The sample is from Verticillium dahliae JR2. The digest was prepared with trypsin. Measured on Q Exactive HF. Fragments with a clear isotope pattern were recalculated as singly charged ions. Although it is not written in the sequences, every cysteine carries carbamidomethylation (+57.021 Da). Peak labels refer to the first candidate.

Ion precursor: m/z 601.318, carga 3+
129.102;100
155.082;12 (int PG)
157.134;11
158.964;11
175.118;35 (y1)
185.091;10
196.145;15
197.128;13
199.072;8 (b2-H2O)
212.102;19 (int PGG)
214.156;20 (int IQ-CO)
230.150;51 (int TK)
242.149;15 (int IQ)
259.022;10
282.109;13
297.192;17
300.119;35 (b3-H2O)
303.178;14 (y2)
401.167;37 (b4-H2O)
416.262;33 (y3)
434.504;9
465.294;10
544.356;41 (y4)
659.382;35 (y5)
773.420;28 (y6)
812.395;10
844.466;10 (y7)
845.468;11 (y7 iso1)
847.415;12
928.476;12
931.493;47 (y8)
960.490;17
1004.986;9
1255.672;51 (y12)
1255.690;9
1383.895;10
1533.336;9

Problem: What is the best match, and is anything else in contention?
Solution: [Acetyl]-SSTTKPGGLSANDKIQR
ID confidence: high

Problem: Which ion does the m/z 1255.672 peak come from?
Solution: m/z 1255.672: y12, the last 12 residues (PGGLSANDKIQR), charge 1+.

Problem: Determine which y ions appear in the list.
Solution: y1, y2, y3, y4, y5, y6, y7, y8 and y12.